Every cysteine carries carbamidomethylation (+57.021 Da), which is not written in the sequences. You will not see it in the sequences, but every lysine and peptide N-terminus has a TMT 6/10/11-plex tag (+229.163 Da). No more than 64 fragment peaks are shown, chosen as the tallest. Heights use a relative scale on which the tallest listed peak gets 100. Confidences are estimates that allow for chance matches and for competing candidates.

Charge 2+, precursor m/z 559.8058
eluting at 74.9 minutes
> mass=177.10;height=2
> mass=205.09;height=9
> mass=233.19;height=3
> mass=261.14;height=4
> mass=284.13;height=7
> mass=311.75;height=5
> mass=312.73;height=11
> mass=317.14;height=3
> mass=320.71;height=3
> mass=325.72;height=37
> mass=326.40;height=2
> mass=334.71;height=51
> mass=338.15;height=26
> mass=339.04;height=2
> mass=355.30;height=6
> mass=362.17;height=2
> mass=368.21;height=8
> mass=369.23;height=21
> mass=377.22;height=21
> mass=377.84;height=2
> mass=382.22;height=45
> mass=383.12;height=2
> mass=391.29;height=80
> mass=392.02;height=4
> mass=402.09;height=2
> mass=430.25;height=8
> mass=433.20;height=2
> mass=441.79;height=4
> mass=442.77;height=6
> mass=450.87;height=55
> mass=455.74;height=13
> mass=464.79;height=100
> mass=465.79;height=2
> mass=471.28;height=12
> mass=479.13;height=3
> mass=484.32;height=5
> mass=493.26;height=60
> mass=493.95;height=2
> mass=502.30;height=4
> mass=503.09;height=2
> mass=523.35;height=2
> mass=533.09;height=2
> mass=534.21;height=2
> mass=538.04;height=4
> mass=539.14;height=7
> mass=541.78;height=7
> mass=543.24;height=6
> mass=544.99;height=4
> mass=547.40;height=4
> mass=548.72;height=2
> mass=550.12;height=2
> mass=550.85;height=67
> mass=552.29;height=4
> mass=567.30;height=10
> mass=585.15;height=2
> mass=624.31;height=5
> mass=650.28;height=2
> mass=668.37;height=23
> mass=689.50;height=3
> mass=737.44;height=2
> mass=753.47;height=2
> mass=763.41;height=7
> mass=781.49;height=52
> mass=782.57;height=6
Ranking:
  SLHTLFGD [0.99]
Molecular formula: C48[13C]4H80N11[15N]O15
Explained intensity: 58%
Bond coverage: 7 of 7
Measured neutral mass: 1117.597 Da
Specificity: one end was not made by the enzyme
Order taken from the database: none
Annotated peaks: 338.15 y3, 552.29 y5, 317.14 b1, 430.25 b2, 567.30 b3, 668.37 b4, 334.71 b4++, 781.49 b5, 391.29 b5++, 464.79 b6++, 493.26 b7++, 534.21 y5-H2O, 650.28 b4-H2O, 763.41 b5-H2O, 550.85 parent-H2O++, 782.57 b5 isotope

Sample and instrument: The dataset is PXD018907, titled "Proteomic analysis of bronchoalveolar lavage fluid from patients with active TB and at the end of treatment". Derived from Homo sapiens. Exploratory study of the host proteome in bronchoalveolar lavage fluid supernatant from tuberculosis patients, comparing active pretreatment TB cases with clinically cured patients at the end of standard 6-month therapy (one of whom later relapsed). All ten patient samples were multiplexed in a single TMT 10-plex set and fractionated into 10 fractions before LC-MS. Sample details: material: bronchoalveolar lavage fluid supernatant; mixed groups: active TB pretreatment and end of treatment in one TMT set; extract: albumin and IgG depleted, C18 StageTip fractionated peptides; fraction: fraction 4. Digest: trypsin. Data were collected with CID fragmentation on Orbitrap Fusion Lumos. Fragment m/z values are accurate only to about 0.5.